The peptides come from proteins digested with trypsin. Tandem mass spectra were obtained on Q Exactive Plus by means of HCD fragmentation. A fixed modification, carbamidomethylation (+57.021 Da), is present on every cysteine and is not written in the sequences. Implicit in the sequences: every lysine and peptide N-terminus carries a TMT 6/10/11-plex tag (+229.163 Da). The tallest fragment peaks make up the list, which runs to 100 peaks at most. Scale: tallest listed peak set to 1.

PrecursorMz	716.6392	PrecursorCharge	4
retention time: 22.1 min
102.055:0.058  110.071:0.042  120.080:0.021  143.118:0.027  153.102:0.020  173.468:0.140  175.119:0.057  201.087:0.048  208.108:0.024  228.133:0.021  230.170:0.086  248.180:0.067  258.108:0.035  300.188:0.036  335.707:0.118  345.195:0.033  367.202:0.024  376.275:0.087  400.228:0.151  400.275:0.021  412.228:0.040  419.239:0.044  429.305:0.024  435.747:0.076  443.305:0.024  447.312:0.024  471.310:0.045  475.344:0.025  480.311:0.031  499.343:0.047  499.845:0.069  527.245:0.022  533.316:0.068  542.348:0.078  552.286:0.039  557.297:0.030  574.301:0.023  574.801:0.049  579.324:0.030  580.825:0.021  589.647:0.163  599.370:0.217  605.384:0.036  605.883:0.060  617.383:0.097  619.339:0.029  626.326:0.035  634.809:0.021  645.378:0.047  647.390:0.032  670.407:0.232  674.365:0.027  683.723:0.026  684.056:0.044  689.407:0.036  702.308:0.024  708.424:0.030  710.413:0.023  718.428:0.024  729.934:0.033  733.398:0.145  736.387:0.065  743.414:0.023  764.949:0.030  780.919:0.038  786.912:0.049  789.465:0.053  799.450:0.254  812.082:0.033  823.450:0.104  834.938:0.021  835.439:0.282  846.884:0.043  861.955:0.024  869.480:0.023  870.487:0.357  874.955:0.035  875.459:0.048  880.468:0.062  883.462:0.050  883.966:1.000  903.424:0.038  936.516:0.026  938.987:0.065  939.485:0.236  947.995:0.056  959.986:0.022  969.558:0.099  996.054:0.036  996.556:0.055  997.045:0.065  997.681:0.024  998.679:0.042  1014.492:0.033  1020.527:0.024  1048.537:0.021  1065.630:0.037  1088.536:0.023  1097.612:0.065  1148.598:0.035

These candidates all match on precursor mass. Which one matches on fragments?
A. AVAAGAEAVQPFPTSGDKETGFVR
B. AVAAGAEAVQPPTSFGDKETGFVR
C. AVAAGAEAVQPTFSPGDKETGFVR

Final answer: B, AVAAGAEAVQPPTSFGDKETGFVR.

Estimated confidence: 99%
Assigned peaks: 883.966 y14++, 870.487 b8, 835.439 y13++, 799.450 b7, 939.485 y15-NH3++, 670.407 b6, 599.370 b5, 589.647 y14+++, 969.558 b9, 230.170 tag ion, 542.348 b4, 533.316 y7++, 736.387 y11++, 1097.612 b10, 938.987 y15-H2O++, 102.055 imm. E, 175.119 y1, 947.995 y15++, 786.912 y12++, 201.087 int. AE, 875.459 y14-NH3++, 645.378 int. KETG, 471.310 b3, 1065.630 y7, 258.108 int. GAE, 874.955 y14-H2O++, 557.297 y13+++, 579.324 y5, 619.339 y9++, 228.133 int. VQ, 120.080 imm. F, 400.275 b2